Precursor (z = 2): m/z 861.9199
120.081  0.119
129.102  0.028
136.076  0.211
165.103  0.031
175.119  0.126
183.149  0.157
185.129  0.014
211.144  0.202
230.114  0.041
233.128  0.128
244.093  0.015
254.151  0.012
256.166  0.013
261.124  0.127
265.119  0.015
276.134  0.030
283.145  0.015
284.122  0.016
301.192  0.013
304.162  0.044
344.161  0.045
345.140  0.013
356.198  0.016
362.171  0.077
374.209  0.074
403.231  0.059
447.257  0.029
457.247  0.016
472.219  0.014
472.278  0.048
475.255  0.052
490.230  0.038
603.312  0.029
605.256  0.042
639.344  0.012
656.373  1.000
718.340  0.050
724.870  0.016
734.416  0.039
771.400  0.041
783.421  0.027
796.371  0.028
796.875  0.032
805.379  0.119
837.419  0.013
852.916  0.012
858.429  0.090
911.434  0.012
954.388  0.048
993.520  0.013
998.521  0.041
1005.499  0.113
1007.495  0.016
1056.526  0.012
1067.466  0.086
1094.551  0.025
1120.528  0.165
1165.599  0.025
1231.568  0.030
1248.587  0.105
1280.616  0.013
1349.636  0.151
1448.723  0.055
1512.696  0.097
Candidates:
  LPYTQDFSDPGVVER (very high, 99%)
Modified residues: none; Elemental formula: C77H115N19O26; Theoretical neutral mass: 1721.8261 Da; Mass error: -0.5 ppm; Backbone bonds with an ion: 12 of 14; Protein match: Farnesoic acid O-methyl transferase domain-containing protein (MXAN_5867, Q1D019); Location: 71-85; Stretches of unproven order: P10-V12
Fragment matches:
120.081  0.119 [imm(F)]
129.102  0.028 [n/a]
136.076  0.211 [imm(Y)]
165.103  0.031 [n/a]
175.119  0.126 [y1]
183.149  0.157 [a2]
185.129  0.014 [n/a]
211.144  0.202 [b2]
230.114  0.041 [internal TQ]
233.128  0.128 [internal PY-CO]
244.093  0.015 [internal QD]
254.151  0.012 [internal PGV]
256.166  0.013 [internal GVV]
261.124  0.127 [internal PY]
265.119  0.015 [internal YT]
276.134  0.030 [n/a]
283.145  0.015 [n/a]
284.122  0.016 [n/a]
301.192  0.013 [n/a]
304.162  0.044 [y2]
344.161  0.045 [internal PYT-H2O]
345.140  0.013 [internal TQD]
356.198  0.016 [b3-H2O]
362.171  0.077 [internal PYT]
374.209  0.074 [b3]
403.231  0.059 [y3]
447.257  0.029 [a4]
457.247  0.016 [b4-H2O]
472.219  0.014 [n/a]
472.278  0.048 [n/a]
475.255  0.052 [b4]
490.230  0.038 [internal PYTQ]
603.312  0.029 [b5]
605.256  0.042 [internal PYTQD]
639.344  0.012 [y6-NH3]
656.373  1.000 [y6]
718.340  0.050 [b6]
724.870  0.016 [n/a]
734.416  0.039 [n/a]
771.400  0.041 [y7]
783.421  0.027 [n/a]
796.371  0.028 [y14-H2O++]
796.875  0.032 [y14-H2O++ isotope]
805.379  0.119 [y14++]
837.419  0.013 [n/a]
852.916  0.012 [parent-H2O++]
858.429  0.090 [y8]
911.434  0.012 [n/a]
954.388  0.048 [n/a]
993.520  0.013 [n/a]
998.521  0.041 [n/a]
1005.499  0.113 [y9]
1007.495  0.016 [n/a]
1056.526  0.012 [n/a]
1067.466  0.086 [b9]
1094.551  0.025 [n/a]
1120.528  0.165 [y10]
1165.599  0.025 [n/a]
1231.568  0.030 [y11-NH3]
1248.587  0.105 [y11]
1280.616  0.013 [n/a]
1349.636  0.151 [y12]
1448.723  0.055 [n/a]
1512.696  0.097 [y13]

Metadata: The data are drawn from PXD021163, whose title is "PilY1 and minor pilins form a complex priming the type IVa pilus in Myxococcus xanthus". In terms of species, the sample is from Myxococcus xanthus DK 1622. Experimental condition: strain: DK1622 derivative. Proteins were digested with trypsin. Source instrument: Q Exactive.